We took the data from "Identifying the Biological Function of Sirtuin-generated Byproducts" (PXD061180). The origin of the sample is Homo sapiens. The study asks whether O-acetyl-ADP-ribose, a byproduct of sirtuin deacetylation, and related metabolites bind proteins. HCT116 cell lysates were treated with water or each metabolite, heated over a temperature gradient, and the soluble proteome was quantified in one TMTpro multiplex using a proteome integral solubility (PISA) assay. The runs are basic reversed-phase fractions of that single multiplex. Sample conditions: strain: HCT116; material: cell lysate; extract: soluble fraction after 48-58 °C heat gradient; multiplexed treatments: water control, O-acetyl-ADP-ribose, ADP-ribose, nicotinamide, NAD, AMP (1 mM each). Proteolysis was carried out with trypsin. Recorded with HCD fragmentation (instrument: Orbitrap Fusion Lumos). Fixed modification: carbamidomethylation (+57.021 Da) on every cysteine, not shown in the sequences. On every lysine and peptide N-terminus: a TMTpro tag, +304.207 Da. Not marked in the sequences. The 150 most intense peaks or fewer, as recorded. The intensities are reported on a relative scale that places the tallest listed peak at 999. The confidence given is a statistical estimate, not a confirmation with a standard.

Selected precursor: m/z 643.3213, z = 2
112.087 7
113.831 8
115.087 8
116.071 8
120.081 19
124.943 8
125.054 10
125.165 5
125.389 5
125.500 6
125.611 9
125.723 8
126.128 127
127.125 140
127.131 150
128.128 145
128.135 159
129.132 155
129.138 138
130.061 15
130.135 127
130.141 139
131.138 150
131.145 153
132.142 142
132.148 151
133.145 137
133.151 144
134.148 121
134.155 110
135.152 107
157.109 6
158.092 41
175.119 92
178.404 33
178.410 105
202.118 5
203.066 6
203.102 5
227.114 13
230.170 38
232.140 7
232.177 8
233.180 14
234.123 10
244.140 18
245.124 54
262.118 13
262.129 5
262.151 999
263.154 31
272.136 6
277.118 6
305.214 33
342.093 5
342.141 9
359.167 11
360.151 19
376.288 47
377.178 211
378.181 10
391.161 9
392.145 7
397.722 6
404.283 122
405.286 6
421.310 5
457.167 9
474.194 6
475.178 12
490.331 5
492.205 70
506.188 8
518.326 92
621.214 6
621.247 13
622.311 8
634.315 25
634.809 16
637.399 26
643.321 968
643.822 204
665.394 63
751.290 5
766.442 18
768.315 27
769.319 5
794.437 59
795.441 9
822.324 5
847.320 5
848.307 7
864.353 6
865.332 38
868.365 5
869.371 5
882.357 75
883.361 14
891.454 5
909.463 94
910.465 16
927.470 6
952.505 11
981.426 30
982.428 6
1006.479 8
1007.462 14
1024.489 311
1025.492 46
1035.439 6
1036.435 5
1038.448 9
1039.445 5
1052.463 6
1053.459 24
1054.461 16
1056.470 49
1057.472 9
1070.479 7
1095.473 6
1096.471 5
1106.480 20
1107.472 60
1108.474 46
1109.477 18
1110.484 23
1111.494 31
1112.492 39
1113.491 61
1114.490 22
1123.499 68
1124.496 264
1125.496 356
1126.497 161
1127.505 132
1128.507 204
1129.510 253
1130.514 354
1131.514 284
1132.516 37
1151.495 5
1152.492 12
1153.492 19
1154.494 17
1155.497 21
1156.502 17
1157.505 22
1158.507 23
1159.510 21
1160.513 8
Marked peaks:
  112.087 immonium R-NH3
  120.081 immonium F
  126.128 tag reporter
  127.125 tag reporter
  127.131 tag reporter
  128.128 tag reporter
  128.135 tag reporter
  129.132 tag reporter
  129.138 tag reporter
  130.135 tag reporter
  130.141 tag reporter
  131.138 tag reporter
  131.145 tag reporter
  132.142 tag reporter
  132.148 tag reporter
  133.145 tag reporter
  133.151 tag reporter
  134.148 tag reporter
  134.155 tag reporter
  135.152 tag reporter
  157.109 y1-H2O
  158.092 y1-NH3
  175.119 y1
  203.066 int DS
  234.123 int NF-CO
  244.140 y2-H2O
  245.124 y2-NH3
  262.118 int NF
  262.151 y2
  263.154 y2 isotope
  277.118 int FE
  305.214 cleaved tag
  359.167 y3-H2O
  360.151 y3-NH3
  376.288 a1
  377.178 y3
  378.181 y3 isotope
  391.161 int NFE
  392.145 int FED
  404.283 b1
  405.286 b1 isotope
  474.194 y4-H2O
  475.178 y4-NH3
  490.331 a2
  492.205 y4
  506.188 int NFED
  518.326 b2
  621.247 y5
  634.315 prec-H2O 2+
  634.809 prec-NH3 2+
  637.399 a3
  643.321 prec 2+
  643.822 prec 2+ isotope
  665.394 b3
  751.290 y6-NH3
  766.442 a4
  768.315 y6
  769.319 y6 isotope
  794.437 b4
  795.441 b4 isotope
  864.353 y7-H2O
  865.332 y7-NH3
  882.357 y7
  883.361 y7 isotope
  891.454 b5-H2O
  909.463 b5
  910.465 b5 isotope
  1006.479 b6-H2O
  1007.462 b6-NH3
  1024.489 b6
  1025.492 b6 isotope
Proposed sequence: VNFEDDSR
Match confidence: very strong, 99%
Mods: only the fixed ones | Formula: C48[13C]7H85N13[15N]2O20 | Mass error: +0.7 ppm | Cleavages seen: 7 of 7 | Source protein: Protein transport protein Sec31A (SEC31A, O94979) | Position in protein: 479-486 | Organism: Homo sapiens | Order taken from the database: none